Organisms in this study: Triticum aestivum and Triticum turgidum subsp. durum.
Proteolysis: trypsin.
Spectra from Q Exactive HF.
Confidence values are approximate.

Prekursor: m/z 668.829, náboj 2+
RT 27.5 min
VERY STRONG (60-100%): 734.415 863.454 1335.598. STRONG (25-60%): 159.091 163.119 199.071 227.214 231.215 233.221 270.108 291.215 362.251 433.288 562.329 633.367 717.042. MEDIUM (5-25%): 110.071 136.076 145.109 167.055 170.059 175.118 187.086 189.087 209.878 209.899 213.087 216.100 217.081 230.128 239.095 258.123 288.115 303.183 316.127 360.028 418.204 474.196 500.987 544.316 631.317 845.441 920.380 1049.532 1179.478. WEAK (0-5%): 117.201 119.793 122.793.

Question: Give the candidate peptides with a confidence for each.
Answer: DTAWETAEAAK(itraq4) - secure, 99%

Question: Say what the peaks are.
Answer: 291.215 is y1 | 362.251 is y2 | 433.288 is y3 | 562.329 is y4 | 633.367 is y5 | 734.415 is y6 | 863.454 is y7 | 1049.532 is y8 | 217.081 is b2 | 288.115 is b3 | 474.196 is b4 | 544.316 is y4-H2O | 845.441 is y7-H2O | 199.071 is b2-H2O | 270.108 is b3-H2O | 189.087 is a2 | 230.128 is int AW-CO | 258.123 is int AW | 316.127 is int WE | 159.091 is immonium W | 145.109 is whole tag

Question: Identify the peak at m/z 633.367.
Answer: That's y5 at m/z 633.367, in other words the last 5 residues (AEAAK), charge 1+.

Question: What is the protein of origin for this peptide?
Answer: Uncharacterized protein (CFC21_058792, A0A9R1GN33, Triticum aestivum), residues 434 to 444 (other genes whose proteins hold it: 2).

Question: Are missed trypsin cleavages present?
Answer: Missed sites: 0.

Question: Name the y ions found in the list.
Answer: y1, y2, y3, y4, y5, y6, y7 and y8.